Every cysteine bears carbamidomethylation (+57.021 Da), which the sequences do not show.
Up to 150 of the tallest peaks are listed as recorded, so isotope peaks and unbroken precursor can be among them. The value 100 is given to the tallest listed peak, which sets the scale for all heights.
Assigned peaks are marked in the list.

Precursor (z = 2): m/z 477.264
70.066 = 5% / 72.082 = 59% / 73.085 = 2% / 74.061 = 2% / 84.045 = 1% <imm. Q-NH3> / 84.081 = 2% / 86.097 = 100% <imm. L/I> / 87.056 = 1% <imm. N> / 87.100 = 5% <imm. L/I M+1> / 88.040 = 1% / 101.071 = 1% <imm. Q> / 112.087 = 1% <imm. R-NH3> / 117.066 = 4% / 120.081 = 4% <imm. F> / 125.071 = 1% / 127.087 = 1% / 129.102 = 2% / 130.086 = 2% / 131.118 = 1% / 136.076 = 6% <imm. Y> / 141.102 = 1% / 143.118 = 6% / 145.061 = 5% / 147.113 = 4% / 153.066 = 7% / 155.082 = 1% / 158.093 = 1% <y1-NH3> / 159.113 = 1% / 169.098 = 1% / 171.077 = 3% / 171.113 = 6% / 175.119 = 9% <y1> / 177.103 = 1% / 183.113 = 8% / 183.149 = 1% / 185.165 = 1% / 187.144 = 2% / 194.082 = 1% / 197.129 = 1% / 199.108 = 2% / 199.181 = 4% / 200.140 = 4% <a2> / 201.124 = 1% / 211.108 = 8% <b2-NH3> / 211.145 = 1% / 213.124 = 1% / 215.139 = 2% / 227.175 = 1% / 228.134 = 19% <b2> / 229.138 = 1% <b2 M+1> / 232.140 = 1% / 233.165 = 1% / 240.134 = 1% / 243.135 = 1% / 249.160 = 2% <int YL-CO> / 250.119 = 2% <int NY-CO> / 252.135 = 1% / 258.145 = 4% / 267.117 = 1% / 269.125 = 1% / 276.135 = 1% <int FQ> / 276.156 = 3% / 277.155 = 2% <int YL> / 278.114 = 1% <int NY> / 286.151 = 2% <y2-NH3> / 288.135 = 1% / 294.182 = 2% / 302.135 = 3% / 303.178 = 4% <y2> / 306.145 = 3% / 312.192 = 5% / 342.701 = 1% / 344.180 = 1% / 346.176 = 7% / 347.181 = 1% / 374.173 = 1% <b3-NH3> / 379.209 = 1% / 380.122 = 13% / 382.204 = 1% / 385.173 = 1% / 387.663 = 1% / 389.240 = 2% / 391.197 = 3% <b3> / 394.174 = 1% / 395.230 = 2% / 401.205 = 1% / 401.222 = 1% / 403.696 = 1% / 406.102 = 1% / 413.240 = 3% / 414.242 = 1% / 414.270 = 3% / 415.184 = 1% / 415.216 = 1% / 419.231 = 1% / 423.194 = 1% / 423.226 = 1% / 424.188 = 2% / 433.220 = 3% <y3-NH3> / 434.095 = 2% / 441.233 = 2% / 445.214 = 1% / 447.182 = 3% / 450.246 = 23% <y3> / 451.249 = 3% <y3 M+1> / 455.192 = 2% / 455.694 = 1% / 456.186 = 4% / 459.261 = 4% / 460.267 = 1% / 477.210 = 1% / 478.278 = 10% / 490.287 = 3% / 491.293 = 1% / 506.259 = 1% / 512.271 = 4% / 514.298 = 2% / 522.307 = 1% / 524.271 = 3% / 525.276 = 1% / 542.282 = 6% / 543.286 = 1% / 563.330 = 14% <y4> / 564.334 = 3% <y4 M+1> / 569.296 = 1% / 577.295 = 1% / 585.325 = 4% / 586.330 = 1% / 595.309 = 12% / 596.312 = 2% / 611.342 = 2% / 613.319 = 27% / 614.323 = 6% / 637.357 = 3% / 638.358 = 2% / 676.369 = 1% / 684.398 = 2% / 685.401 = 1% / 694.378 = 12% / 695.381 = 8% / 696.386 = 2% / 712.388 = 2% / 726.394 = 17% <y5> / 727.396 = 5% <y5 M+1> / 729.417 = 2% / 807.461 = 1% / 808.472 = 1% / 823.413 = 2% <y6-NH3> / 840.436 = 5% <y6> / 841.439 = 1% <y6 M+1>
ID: LNYLFQR [99%]
Modified residues: none | Formula: C45H68N12O11 | Calculated mass: 952.5131 Da | Matched intensity: 41% | Bond coverage: 6 of 6 | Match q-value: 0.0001 | Protein: PatA subfamily (sll1291, P73176) | Residues: 92-98 | Measured neutral mass: 952.513 Da | Order taken from the database: none

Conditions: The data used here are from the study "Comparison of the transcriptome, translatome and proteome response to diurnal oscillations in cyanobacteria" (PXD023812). The sample derives from Synechocystis sp. PCC 6803 substr. GT-I. Conditions of this sample: strain: PCC 6803 substrain GT-I; material: cells; medium: BG-11; setting: turbidostat photobioreactor, artificial day-night light regime, 7% CO2. The digestion used trypsin. Spectra from Q Exactive HF, fragmentation method HCD.